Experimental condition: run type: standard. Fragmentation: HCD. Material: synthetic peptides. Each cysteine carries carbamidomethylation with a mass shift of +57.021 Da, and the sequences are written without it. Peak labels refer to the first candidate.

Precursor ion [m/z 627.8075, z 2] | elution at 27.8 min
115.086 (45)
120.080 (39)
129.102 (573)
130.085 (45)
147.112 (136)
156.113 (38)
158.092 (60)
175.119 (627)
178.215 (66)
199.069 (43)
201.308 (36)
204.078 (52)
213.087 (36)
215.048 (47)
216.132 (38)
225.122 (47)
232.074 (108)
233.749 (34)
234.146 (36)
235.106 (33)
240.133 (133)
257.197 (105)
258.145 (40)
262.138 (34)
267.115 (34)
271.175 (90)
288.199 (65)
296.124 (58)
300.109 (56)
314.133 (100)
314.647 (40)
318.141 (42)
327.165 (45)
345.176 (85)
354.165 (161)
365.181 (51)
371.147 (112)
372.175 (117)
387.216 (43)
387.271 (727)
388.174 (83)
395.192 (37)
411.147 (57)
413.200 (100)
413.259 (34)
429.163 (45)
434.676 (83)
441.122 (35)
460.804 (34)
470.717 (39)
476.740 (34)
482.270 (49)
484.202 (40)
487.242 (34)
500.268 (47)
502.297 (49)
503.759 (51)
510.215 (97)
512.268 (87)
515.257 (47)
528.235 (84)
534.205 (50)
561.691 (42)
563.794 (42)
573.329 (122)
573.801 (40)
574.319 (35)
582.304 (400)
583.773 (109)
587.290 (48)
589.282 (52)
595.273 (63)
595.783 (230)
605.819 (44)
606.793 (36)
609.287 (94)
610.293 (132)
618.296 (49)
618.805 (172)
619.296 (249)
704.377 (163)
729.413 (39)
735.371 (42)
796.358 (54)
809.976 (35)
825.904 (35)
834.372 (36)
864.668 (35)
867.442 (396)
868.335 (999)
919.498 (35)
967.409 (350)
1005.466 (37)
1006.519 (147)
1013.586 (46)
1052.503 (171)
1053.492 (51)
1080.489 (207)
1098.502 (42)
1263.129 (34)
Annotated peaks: 175.12 [y1 +R]; 288.20 [y2 +I]; 387.27 [y3 +V]; 502.30 [y4 +D]; 573.33 [y5 +A]; 704.38 [y6 +M]; 867.44 [y7 +Y]; 512.27 [y8(2+) +R]; 232.07 [b2 +AC]; 388.17 [b3 +R]; 868.34 [b7]; 434.68 [b7(2+)]; 967.41 [b8 +V]; 484.20 [b8(2+)]; 1080.49 [b9 +I]; 158.09 [y1-17]; 271.18 [y2-17]; 1006.52 [y8-17]; 503.76 [y8-17(2+)]; 583.77 [y9-17(2+)]; 371.15 [b3-17]; 534.21 [b4-17]; 204.08 [a2]; 1052.50 [a9]; 618.81 [p-18(2+)]; 619.30 [p-17(2+)]
Proposed sequence: ACRYMADVIR
Conf.: very strong
Runners-up: none
Modified residues: only the fixed ones
Elemental formula: C52H87N17O15S2
Calculated mass: 1253.6009 Da
Mass error: -0.4 ppm
Cleavages seen: 8 of 9
Neutral mass: 1253.600 Da
Residues the ladder does not order: A1-C2